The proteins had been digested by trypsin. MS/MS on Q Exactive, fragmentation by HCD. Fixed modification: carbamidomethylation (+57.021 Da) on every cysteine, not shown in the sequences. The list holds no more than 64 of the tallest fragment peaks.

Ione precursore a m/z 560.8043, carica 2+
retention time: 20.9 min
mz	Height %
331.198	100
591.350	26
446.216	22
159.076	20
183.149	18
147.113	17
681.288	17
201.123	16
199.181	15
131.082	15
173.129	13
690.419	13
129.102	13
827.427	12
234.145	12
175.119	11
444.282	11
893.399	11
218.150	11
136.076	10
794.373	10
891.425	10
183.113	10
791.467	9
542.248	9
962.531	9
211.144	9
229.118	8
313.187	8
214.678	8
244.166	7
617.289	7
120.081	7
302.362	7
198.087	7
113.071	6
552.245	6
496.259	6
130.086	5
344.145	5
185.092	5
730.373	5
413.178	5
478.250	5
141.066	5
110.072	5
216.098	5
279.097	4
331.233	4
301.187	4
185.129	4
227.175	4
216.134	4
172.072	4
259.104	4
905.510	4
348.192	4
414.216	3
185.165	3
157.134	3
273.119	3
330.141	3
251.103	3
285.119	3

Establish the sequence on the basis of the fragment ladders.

Charge 2+ and m/z 560.8043 put the neutral mass of the precursor at 1119.594 Da.

Beginning at water plus a proton (19.018), read the y ions from the C-terminus:
y1 147.113: +128.095 = K
y2 234.145: +87.032 = S
y3 331.198: +97.053 = P
y4 444.282: +113.084 = L/I
y5 591.350: +147.068 = F
y6 690.419: +99.069 = V
y7 791.467: +101.048 = T
y8 905.510: +114.043 = N
y9 962.531: +57.021 = G
Delta mass, final y ion to intact peptide (MH+): 158.07 = a gap that fits A + S, or G + T (order open)

b ions in order from the N-terminus, measured from a proton (1.007):
b2 159.076: +158.069 = a gap that fits A + S, or G + T (order open)
b3 216.098: +57.022 = G
b4 330.141: +114.043 = N

So far the sequence reads [158.069 Da]GNTVFLPSK, with masses in place of the unread parts. L stands for leucine or isoleucine, which have the same mass.

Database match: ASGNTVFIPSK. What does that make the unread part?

158.069: AS, 158.069 by calculation
Calculated mass 1119.592 Da; observed 1119.594 Da.

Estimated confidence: confident
Annotated peaks: 120.081: Imm-F, 129.102: y1-H2O, 130.086: y1-NH3, 131.082: a2, 141.066: b2-H2O, 147.113: y1, 159.076: b2, 172.072: internal GN, 173.129: internal TV-CO, 183.113: internal TV-H2O, 183.149: internal IP-CO, 185.092: internal PS, 198.087: b3-H2O, 201.123: internal TV, 211.144: internal IP, 216.098: b3, 216.134: y2-H2O, 234.145: y2, 259.104: internal SGN, 273.119: internal GNT, 313.187: y3-H2O, 330.141: b4, 331.198: y3, 348.192: internal TVF, 413.178: b5-H2O, 444.282: y4, 591.350: y5, 690.419: y6, 791.467: y7, 905.510: y8, 962.531: y9